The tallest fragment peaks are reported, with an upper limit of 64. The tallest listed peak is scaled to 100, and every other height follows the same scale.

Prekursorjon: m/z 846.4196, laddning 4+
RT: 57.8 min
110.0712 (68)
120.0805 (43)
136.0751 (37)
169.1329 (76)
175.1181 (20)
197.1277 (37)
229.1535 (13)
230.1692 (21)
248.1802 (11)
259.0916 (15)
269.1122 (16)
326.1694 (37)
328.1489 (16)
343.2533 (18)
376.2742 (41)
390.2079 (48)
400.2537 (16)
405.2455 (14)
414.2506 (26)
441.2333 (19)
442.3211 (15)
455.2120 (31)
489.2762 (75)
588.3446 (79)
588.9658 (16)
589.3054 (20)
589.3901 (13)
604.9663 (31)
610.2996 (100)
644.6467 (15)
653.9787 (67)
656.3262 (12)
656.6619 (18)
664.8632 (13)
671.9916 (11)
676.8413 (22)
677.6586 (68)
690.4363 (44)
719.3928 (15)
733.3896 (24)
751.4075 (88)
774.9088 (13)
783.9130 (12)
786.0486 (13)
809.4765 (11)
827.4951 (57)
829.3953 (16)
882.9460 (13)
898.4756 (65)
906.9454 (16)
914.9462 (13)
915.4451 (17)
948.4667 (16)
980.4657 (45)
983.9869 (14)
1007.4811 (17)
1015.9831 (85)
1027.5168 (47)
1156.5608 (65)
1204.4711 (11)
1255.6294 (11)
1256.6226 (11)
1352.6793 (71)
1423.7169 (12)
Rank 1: [TMT6plex]-LVFTHPFEAGHTMDM[Oxidation]APVEEFYVVSQR
Certainty: tentative
Close rivals: [TMT6plex]-LVFTHPFEAGHTM[Oxidation]DMAPVEEFYVVSQR (tentative)
The site of the modification is ambiguous.
Protein match: DUF4198 domain-containing protein (DQK91_18590, A0A6P1ZCS2) | Organism: Oceanidesulfovibrio marinus | Measured neutral mass: 3381.649 Da
Annotated peaks for the leading candidate:
110.0712 (68) [immonium H]
120.0805 (43) [immonium F]
136.0751 (37) [immonium Y]
169.1329 (76) [internal PV-CO]
175.1181 (20) [y1]
197.1277 (37) [internal PV]
229.1535 (13) [?]
230.1692 (21) [tag ion]
248.1802 (11) [?]
259.0916 (15) [internal EE]
269.1122 (16) [?]
326.1694 (37) [internal PVE]
328.1489 (16) [?]
343.2533 (18) [b1]
376.2742 (41) [?]
390.2079 (48) [y3]
400.2537 (16) [?]
405.2455 (14) [b5-H2O²⁺]
414.2506 (26) [b5²⁺]
441.2333 (19) [?]
442.3211 (15) [b2]
455.2120 (31) [internal PVEE]
489.2762 (75) [y4]
588.3446 (79) [y5]
588.9658 (16) [?]
589.3054 (20) [?]
589.3901 (13) [b3]
604.9663 (31) [b14³⁺]
610.2996 (100) [?]
644.6467 (15) [?]
653.9787 (67) [b15³⁺]
656.3262 (12) [?]
656.6619 (18) [?]
664.8632 (13) [b10²⁺]
671.9916 (11) [?]
676.8413 (22) [y11²⁺]
677.6586 (68) [b16³⁺]
690.4363 (44) [b4]
719.3928 (15) [?]
733.3896 (24) [b11²⁺]
751.4075 (88) [y6]
774.9088 (13) [b12-H2O²⁺]
783.9130 (12) [b12²⁺]
786.0486 (13) [b19³⁺]
809.4765 (11) [b5-H2O]
827.4951 (57) [b5]
829.3953 (16) [?]
882.9460 (13) [?]
898.4756 (65) [y7]
906.9454 (16) [b14²⁺]
914.9462 (13) [?]
915.4451 (17) [?]
948.4667 (16) [?]
980.4657 (45) [b15²⁺]
983.9869 (14) [?]
1007.4811 (17) [?]
1015.9831 (85) [b16²⁺]
1027.5168 (47) [y8]
1156.5608 (65) [y9]
1204.4711 (11) [?]
1255.6294 (11) [y10]
1256.6226 (11) [y10+i]
1352.6793 (71) [y11]
1423.7169 (12) [y12]

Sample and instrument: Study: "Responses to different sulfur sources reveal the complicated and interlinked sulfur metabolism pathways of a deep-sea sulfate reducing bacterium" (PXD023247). Source organism: Oceanidesulfovibrio marinus. Sample details: run type: fraction series; strain: CS1; material: cells. Proteolytic enzyme: trypsin. Fragmentation: HCD; instrument: Q Exactive Plus.